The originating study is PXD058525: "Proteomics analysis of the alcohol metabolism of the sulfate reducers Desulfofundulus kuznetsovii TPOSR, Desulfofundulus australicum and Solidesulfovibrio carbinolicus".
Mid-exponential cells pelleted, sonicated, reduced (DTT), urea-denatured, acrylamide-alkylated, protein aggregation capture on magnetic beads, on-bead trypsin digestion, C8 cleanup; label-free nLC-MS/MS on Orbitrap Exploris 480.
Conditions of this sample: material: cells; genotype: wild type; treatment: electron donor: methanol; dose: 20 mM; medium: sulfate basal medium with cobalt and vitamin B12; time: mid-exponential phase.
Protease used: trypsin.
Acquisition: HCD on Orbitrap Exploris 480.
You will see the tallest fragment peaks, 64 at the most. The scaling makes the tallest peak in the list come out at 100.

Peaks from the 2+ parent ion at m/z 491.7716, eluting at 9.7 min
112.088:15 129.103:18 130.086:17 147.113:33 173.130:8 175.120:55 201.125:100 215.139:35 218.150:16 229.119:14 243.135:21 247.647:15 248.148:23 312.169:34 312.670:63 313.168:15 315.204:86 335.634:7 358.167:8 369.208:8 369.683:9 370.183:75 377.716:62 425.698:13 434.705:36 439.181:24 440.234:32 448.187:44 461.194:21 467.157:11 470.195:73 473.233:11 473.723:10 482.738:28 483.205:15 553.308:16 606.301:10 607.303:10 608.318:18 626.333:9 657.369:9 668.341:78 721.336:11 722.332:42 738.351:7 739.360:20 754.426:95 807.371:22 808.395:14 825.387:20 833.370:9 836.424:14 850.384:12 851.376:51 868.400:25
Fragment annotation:
147.11,y1 +K
218.15,y2 +A
315.20,y3 +P
657.37,y6 +ARD
754.43,y7 +P
377.72,y7^2
229.12,b2 +DL
553.31,b5 +PAR
668.34,b6 +D
836.42,b8 +PA
129.10,y1-H2O
130.09,y1-NH3
369.21,y7-NH3^2
201.13,a2
608.32,internal PARDPA
112.09,imm R-NH3
Interpretation: DLPARDPAK
Estimated confidence: 0.99
Mods: none | Calculated mass: 981.5243 Da | Mass error: +4.4 ppm | Matched intensity: 39% | Bonds covered: 6 of 8 | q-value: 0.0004 | Protein: Methyltransferase type 11 (C3Y92_03095, A0A4P6HGL2) | Location: 66-74 | Neutral mass: 981.529 Da | Order not fixed by the main ion series: D1-L2, A4-R5